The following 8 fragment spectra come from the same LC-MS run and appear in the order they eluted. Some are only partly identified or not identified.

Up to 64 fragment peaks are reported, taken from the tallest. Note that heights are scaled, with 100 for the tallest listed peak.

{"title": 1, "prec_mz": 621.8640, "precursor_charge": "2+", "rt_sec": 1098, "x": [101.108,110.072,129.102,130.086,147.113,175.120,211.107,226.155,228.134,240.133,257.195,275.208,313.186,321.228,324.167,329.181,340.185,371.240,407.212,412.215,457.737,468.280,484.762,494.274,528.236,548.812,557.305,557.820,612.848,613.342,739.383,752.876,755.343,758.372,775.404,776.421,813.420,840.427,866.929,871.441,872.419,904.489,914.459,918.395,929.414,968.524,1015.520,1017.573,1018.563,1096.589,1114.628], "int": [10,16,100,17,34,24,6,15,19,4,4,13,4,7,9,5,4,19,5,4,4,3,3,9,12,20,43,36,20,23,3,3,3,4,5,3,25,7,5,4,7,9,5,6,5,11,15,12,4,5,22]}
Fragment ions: {"y1 +K": 147.113, "y2 +K": 275.208, "y7": 904.489, "y8 +L": 1017.573, "y9 +P": 1114.628, "y9^2": 557.820, "b2 +KP": 226.155, "b4 +LE": 468.280, "b8": 968.524, "b8^2": 484.762, "b9^2 +K": 548.812, "y1-H2O": 129.102, "y1-NH3": 130.086, "y2-H2O": 257.195, "b3-H2O": 321.228, "a1": 101.108, "internal PLE": 340.185}
Rank 1: KPLEKEGWKK [very strong]
Mods: none | Formula: C58H95N15O15 | Precursor error: +0.2 ppm | Matched intensity: 49% | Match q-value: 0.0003 | Precursor neutral mass: 1241.713 Da

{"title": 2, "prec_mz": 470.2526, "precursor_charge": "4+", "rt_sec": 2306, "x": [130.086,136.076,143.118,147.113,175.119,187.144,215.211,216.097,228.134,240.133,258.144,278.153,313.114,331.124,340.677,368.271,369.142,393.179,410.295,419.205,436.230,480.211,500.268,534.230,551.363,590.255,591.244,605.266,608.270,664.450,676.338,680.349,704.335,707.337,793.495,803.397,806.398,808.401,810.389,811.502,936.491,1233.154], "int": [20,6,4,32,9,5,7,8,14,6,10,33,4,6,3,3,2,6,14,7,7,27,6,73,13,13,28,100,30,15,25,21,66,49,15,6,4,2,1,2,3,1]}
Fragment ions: {"y1 +R": 175.119, "y3 +FN": 436.230, "y5 +PF": 680.349, "y5^2": 340.677, "y6 +Q": 808.401, "y7 +K": 936.491, "y3-NH3": 419.205, "a2": 187.144}
Rank 1: LTNEDIKQKQPFFNR [strong]
Mods: none | Formula: C84H132N24O25 | Precursor error: +0.9 ppm | Matched intensity: 8% | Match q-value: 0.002 | Precursor neutral mass: 1876.981 Da
Probable second peptide in the scan: RFDDAVVQSDMK [z=3] - y1 147.113, y2 278.153, y3 393.179, y4 480.211, b4 534.230, b5 605.266, y5 608.270, b6 704.335, y6 707.337, b7 803.397, y7 806.398

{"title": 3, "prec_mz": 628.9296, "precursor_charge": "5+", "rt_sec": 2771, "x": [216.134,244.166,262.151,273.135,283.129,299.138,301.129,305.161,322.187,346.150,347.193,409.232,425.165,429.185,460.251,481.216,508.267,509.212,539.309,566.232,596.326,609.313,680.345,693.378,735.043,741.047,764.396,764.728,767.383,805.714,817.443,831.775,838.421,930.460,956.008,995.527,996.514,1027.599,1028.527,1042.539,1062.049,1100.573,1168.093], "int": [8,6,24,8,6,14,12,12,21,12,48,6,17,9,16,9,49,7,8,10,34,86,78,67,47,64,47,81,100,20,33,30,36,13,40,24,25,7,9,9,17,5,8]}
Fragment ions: {"y5": 539.309, "y6 +G": 596.326, "y7 +P": 693.378, "y7^2": 347.193, "b17^2": 956.008, "b19^2 +PD": 1062.049, "b21^2 +PD": 1168.093, "b18-H2O^2": 995.527, "internal PDPD": 425.165}
Rank 1: ELRPQGLPRPKPEPDAEPDPDLPGGGLHR [strong]
Mods: none | Formula: C137H218N42O43 | Precursor error: -1.5 ppm | Matched intensity: 22% | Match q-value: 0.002 | Precursor neutral mass: 3139.612 Da

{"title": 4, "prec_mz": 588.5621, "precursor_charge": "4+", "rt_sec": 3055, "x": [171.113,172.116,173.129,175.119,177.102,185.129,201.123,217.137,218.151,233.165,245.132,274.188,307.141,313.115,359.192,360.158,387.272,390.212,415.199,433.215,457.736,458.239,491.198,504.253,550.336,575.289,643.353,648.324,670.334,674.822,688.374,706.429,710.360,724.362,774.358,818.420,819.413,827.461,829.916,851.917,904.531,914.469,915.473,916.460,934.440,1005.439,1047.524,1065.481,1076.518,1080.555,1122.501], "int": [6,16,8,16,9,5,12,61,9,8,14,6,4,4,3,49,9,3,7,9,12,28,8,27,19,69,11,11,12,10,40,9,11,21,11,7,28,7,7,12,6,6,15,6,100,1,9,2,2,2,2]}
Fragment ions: {"y1 +R": 175.119, "y2 +V": 274.188, "y3 +I": 387.272, "y4 +Y": 550.336, "y6 +GV": 706.429, "y8 +PT": 904.531, "b2 +LS": 201.123, "b11^2": 674.822, "b12^2 +V": 724.362, "b15^2 +PTG": 851.917, "b5-H2O": 504.253, "b19-NH3^2": 1080.555, "a2": 173.129}
Rank 1: LSYTGRDDRHFVPTGVYIVR [strong]
Mods: none | Formula: C106H163N31O30 | Precursor error: +0.5 ppm | Matched intensity: 20% | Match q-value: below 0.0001 | Precursor neutral mass: 2350.219 Da

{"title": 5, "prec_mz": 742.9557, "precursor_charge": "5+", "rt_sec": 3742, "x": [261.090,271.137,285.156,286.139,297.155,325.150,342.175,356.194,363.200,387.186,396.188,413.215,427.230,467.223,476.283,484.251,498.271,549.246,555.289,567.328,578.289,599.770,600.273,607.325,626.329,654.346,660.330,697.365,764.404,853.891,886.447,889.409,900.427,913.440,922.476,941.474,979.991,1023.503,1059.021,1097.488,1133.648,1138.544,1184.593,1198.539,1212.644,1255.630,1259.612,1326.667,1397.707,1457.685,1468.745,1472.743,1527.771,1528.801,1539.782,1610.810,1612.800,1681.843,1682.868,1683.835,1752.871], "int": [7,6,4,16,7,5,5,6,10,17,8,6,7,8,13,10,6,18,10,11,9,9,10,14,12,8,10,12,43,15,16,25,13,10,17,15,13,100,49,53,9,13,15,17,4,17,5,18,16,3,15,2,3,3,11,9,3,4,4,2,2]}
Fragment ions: {"y3 +STR": 363.200, "y4 +L": 476.283, "y5 +M": 607.325, "y7^2 +VF": 427.230, "y13^2": 764.404, "b3 +LDG": 286.139, "b15^2": 853.891, "b16^2 +A": 889.409, "y10-NH3": 1212.644, "y15-H2O": 1752.871, "b4-H2O": 396.188}
Rank 1: LDGQTPHDERQDSINAYNEPNSTKFVFMLSTR [strong]
Mods: none | Formula: C159H244N46O55S | Precursor error: -0.3 ppm | Matched intensity: 19% | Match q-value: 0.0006 | Precursor neutral mass: 3709.742 Da

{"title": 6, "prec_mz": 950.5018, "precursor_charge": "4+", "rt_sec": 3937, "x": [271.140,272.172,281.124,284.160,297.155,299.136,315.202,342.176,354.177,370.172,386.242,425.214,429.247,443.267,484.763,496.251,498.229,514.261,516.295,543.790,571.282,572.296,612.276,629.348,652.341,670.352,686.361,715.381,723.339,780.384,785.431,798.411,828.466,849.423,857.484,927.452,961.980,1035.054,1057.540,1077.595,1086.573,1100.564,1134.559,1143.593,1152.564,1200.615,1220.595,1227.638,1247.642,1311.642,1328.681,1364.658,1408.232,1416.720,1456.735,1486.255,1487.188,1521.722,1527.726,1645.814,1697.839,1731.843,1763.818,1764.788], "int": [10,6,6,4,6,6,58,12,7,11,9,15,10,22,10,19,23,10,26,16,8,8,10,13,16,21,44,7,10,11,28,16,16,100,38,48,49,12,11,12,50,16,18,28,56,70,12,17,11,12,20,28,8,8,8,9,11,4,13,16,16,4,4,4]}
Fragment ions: {"y8": 857.484, "y8^2": 429.247, "y10 +DQ": 1100.564, "y11 +F": 1247.642, "y15": 1645.814, "y28^2": 1486.255, "b6": 715.381, "b7 +I": 828.466, "b20^2": 1077.595, "y9-NH3^2": 484.763, "y12-H2O": 1328.681}
Rank 1: IKDMLNIPSSASHSLHPVLLPSDVFDQPQSVGNKK [weak]
Precursor neutral mass: 3797.978 Da

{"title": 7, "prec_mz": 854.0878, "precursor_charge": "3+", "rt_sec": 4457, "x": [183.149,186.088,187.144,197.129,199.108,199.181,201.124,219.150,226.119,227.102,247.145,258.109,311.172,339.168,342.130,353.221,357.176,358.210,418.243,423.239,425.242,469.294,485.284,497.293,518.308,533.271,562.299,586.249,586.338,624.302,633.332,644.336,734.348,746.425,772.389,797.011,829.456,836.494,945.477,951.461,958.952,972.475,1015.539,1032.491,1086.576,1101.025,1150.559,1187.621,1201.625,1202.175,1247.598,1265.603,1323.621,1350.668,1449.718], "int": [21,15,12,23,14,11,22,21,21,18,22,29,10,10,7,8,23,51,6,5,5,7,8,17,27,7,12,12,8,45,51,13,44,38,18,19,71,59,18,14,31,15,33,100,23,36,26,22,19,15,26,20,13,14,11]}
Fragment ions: {"y3^2 +FER": 226.119, "y10^2": 644.336, "y15^2": 958.952, "y16^2 +F": 1032.491, "y17^2 +H": 1101.025, "y17^3": 734.348, "b2 +VF": 247.145, "b4 +LH": 497.293, "y7-NH3": 951.461, "a2": 219.150, "a4": 469.294}
Rank 1: VFLHFEEEEITFAPTYRFER [strong]
Mods: none | Formula: C121H170N28O34 | Precursor error: -0.7 ppm | Matched intensity: 26% | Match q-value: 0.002 | Precursor neutral mass: 2559.242 Da

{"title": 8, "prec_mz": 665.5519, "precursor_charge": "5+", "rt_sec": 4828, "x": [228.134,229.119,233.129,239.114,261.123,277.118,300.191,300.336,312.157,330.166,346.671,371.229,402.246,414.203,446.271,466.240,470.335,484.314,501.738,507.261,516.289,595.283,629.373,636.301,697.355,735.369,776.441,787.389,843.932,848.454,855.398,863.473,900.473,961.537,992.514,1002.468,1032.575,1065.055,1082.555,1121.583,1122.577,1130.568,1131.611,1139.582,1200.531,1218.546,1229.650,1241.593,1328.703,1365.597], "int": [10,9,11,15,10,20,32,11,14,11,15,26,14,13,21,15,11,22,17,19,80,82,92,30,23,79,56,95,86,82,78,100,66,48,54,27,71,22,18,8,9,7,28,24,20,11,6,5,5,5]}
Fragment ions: {"y4": 446.271, "y13^2": 787.389, "y14^2 +I": 843.932, "y15^2 +L": 900.473, "y18^2 +DTL": 1065.055, "b2 +QV": 228.134, "b7^2": 414.203, "b10 +ALA": 1082.555, "b13-H2O^2": 697.355, "internal IDT-H2O": 312.157, "internal IDT": 330.166}
Rank 1: QVERANEALAIDTLLISDELFRHQDVATR [strong]
Mods: none | Formula: C143H235N43O48 | Precursor error: -1.2 ppm | Matched intensity: 23% | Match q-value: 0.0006 | Precursor neutral mass: 3322.723 Da
Probable second peptide in the scan: THNLEPYFESFINNLR [z=3] - b2 239.114, y3 402.246, b4 466.240, y4 516.289, b5 595.283, y5 629.373, y6 776.441, b7 855.398, y7 863.473, y8 992.514, b8 1002.468, y9 1139.582, b10 1218.546

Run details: Taxon: Mus musculus. Recorded for this sample: material: nuclear extract; extract: GFP-trap immunoprecipitate. enzyme=trypsin. Fragment spectra were generated by HCD and measured on Q Exactive HF-X.